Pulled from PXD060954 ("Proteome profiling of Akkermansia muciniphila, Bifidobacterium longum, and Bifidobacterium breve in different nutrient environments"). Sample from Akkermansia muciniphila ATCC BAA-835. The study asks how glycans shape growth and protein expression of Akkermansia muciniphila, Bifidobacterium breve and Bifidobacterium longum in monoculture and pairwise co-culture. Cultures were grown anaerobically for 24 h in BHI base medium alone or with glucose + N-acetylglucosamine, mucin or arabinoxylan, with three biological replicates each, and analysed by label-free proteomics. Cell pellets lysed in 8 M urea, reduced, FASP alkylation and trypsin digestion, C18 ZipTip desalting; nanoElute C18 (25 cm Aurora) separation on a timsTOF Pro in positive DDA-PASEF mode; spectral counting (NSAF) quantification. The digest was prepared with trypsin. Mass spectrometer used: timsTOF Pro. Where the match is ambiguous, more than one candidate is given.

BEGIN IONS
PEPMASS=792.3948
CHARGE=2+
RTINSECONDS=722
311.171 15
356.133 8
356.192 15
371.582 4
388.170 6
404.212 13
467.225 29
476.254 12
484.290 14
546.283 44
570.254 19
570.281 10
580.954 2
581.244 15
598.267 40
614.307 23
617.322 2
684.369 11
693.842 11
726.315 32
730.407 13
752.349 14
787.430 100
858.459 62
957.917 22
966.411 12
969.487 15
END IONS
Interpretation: [Gln->pyro-Glu]-QVQQMQAGLAAAQEK (very high)
Mods: cyclisation to pyroglutamate on the N-terminus | Chemical formula: C66H110N20O23S | Calculated monoisotopic mass: 1582.7773 Da | Mass error: -1.4 ppm | Explained intensity: 74% | Backbone bonds with an ion: 8 of 14 | Neutral mass: 1582.775 Da | Order not shown by the fragments: Q1-Q4, Q13-K15
Peak annotations:
- y3, 404.212
- y5, 546.283
- y6, 617.322
- y7, 730.407
- y8, 787.430
- y9, 858.459
- b4, 467.225
- b5, 598.267
- b6, 726.315
- y10-NH3, 969.487
- y12-H2O++, 614.307
- b5-NH3, 581.244
- a3, 311.171
- int VQQ, 356.192